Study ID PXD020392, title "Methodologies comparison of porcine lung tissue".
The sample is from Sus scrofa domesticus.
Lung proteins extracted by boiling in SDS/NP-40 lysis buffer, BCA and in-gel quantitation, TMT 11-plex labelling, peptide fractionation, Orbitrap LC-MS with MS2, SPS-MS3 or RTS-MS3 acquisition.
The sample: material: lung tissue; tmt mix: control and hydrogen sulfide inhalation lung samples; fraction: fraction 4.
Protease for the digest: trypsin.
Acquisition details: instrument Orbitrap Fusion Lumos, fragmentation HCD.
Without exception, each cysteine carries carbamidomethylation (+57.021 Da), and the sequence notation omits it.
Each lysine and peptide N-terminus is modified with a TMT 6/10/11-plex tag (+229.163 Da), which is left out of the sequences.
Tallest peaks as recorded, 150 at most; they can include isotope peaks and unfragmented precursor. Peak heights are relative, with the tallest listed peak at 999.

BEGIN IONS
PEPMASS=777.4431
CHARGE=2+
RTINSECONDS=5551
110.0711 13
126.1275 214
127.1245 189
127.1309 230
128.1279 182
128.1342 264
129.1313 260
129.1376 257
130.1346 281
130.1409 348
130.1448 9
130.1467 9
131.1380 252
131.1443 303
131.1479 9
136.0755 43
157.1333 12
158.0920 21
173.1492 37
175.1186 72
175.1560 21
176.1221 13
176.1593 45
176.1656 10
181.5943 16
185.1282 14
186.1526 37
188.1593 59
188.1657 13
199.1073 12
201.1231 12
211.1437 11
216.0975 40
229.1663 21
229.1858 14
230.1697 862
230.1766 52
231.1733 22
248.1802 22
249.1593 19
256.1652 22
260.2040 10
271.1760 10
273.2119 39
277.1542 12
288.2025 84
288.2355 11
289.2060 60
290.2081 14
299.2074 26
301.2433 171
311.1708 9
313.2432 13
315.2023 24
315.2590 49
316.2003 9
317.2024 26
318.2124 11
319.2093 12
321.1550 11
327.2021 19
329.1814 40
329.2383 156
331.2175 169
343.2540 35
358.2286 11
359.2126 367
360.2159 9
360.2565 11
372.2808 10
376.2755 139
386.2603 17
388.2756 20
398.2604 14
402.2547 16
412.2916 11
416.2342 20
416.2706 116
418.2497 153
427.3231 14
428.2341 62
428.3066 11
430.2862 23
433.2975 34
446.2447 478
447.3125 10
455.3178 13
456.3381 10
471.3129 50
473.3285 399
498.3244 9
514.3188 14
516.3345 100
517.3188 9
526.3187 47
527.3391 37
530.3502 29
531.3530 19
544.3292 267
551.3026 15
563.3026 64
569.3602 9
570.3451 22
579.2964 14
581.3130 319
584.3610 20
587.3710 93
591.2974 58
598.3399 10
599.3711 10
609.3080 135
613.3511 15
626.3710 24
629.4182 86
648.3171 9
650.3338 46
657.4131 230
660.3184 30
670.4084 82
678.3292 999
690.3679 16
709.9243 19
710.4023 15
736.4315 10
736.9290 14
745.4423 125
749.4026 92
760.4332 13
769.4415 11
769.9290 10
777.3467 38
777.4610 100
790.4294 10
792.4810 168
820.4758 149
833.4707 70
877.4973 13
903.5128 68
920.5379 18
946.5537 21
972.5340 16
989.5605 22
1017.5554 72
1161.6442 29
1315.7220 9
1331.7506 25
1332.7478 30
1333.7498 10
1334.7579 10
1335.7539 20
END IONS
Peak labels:
| m/z | ion |
|---|---|
| 126.1275 | tag reporter |
| 127.1245 | tag reporter |
| 127.1309 | tag reporter |
| 128.1279 | tag reporter |
| 128.1342 | tag reporter |
| 129.1313 | tag reporter |
| 129.1376 | tag reporter |
| 130.1346 | tag reporter |
| 130.1409 | tag reporter |
| 130.1448 | tag reporter |
| 130.1467 | tag reporter |
| 131.1380 | tag reporter |
| 131.1443 | tag reporter |
| 131.1479 | tag reporter |
| 136.0755 | imm. Y |
| 230.1697 | whole tag |
| 231.1733 | whole tag isotope |
| 301.2433 | a1 |
| 311.1708 | internal-SQL-H2O |
| 329.1814 | internal-SQL |
| 329.2383 | b1 |
| 376.2755 | y1 |
| 388.2756 | a2 |
| 398.2604 | b2-H2O |
| 416.2706 | b2 |
| 455.3178 | y2-H2O |
| 473.3285 | y2 |
| 516.3345 | a3 |
| 526.3187 | b3-H2O |
| 544.3292 | b3 |
| 569.3602 | y3-H2O |
| 570.3451 | y3-NH3 |
| 587.3710 | y3 |
| 629.4182 | a4 |
| 657.4131 | b4 |
| 670.4084 | y4-CH4SO |
| 745.4423 | p-CH4SO²⁺ |
| 792.4810 | a5 |
| 820.4758 | b5 |
| 833.4707 | y5-CH4SO |
| 903.5128 | b6-CH4SO |
| 946.5537 | y6-CH4SO |
| 1017.5554 | b7-CH4SO |
| 1161.6442 | y8-CH4SO |
Top hit: VSQLYM[Oxidation]NPK
Probability correct: 99%
PTMs: oxidation on M6 | Elemental formula: C64[13C]8H118N14[15N]2O19S | Precursor error: +1.8 ppm | Explained intensity: 56% | Cleavages seen: 8 of 8 | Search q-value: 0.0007 | Order not shown by the fragments: none